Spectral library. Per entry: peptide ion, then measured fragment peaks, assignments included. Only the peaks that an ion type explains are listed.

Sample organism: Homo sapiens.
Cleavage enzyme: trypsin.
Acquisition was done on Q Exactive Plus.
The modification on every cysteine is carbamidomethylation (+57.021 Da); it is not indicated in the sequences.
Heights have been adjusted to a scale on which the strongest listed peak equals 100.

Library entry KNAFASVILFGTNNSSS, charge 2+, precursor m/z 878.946
120.081	51	immonium F
175.073	26	y2-H2O
202.082	31	int(NS)
229.092	37	int(NN)
297.155	13	b3-NH3
314.181	11	b3
316.126	12	int(NNS)
333.155	22	int(NAF)
387.160	21	int(GTNN)
416.232	14	b8(2+)
461.249	21	b4
532.287	35	b5
619.323	13	b6
649.244	25	y7-NH3
666.275	10	y7
690.397	11	a7
718.385	90	b7
813.336	28	y8
814.453	24	b8-NH3
831.472	100	b8
944.555	81	b9
1091.618	45	b10
ID confidence: 0.99

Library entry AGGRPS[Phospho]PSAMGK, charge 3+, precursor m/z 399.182
129.101	39	y1-H2O
130.085	11	y1-NH3
147.113	20	y1
186.124	16	y2-H2O
204.134	40	y2
214.131	4	int(GR)
271.150	23	int(GGR)
335.175	19	y3
342.189	4	b4
406.212	12	y4
427.676	3	y8(2+)
485.250	24	y10-H3PO4(2+)
493.243	11	y5
508.263	9	b6-H3PO4
513.761	100	y11-H3PO4(2+)
534.239	4	y10(2+)
562.747	18	y11(2+)
590.296	21	y6
692.345	12	b8-H3PO4
756.369	11	y8-H3PO4
ID confidence: 0.99

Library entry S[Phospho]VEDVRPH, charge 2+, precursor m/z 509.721
156.076	12	y1
169.097	33	b2-H3PO4
235.118	17	y2-H2O
239.081	13	a2
253.130	20	y2
254.653	13	y4(2+)
298.139	27	b3-H3PO4
367.682	36	y6-H2O(2+)
376.686	11	y6(2+)
392.201	9	y3-NH3
409.230	17	y3
413.167	13	b4-H3PO4
460.735	100	precursor-H3PO4(2+)
623.325	75	y5
668.335	16	b6-H3PO4
734.357	29	y6-H2O
752.366	88	y6
851.430	10	y7
ID confidence: 0.99